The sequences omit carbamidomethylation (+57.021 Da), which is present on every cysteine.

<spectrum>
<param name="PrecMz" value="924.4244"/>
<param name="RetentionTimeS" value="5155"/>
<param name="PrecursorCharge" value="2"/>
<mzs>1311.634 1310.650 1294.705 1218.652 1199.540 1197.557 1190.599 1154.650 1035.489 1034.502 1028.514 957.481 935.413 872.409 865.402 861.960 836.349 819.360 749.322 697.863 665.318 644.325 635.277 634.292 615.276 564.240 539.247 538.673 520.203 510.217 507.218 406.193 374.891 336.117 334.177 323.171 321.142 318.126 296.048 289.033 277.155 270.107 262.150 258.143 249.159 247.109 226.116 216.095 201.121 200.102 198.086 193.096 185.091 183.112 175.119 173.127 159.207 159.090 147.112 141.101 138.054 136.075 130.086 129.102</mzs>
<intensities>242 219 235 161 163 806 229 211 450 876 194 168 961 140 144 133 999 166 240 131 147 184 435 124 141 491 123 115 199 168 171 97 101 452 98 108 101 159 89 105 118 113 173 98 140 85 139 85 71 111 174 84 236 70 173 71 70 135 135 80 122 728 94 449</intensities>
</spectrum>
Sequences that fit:
  TTDGYLYVVSNAGCAEK	0.99
Elemental formula: C79H122N20O29S
Calculated mass: 1846.8407 Da
Precursor error: -3.5 ppm
Protein: Aminomethyltransferase (MEDL_8693, A0A8S3QDV7)
Protein positions: 133-149
Residues whose order the peaks leave open: T1-D3, G4-Y5, C14-E16
Peaks accounted for:
147.112 y1
507.218 y4
564.240 y5
635.277 y6
749.322 y7
836.349 y8
935.413 y9
1034.502 y10
1197.557 y11
1310.650 y12
318.126 b3
129.102 y1-H2O
130.086 y1-NH3
258.143 y2-H2O
865.402 y16-NH3²⁺
185.091 b2-H2O
520.203 b5-H2O
249.159 internal-YL-CO
277.155 internal-YL
336.117 internal-DGY
136.075 imm. Y

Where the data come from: The sample is from Mytilus edulis. Cleaved with trypsin. Analysis was carried out on Q Exactive.